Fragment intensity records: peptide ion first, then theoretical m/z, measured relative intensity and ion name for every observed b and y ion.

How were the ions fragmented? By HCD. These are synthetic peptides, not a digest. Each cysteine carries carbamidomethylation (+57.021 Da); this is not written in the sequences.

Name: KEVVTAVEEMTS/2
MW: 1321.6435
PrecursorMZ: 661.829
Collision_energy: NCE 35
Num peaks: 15
104.0524 56 immonium M
106.0499 15 y_1
207.0975 100 y_2
258.1448 20 b_2
338.1380 8 y_3
357.2133 30 b_3
364.2211 7 b_7++
428.7424 6 b_8++
456.2816 33 b_4
557.3293 17 b_5
628.3665 66 b_6
727.4349 67 b_7
856.4775 60 b_8
985.5201 95 b_9
1116.5605 19 b_10

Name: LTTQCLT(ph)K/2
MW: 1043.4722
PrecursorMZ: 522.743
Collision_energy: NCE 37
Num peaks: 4
147.1128 100 y_1
215.1390 48 b_2
830.3478 53 y_6
931.3954 18 y_7

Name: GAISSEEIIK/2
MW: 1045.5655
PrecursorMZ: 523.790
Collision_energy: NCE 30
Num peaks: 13
129.0659 6 b_2
147.1128 6 y_1
242.1499 8 b_3
260.1969 6 y_2
329.1819 4 b_4
373.2809 4 y_3
459.7608 4 y_8++
502.3235 4 y_4
631.3661 6 y_5
674.2991 1 b_7
718.3981 30 y_6
805.4302 100 y_7
918.5142 11 y_8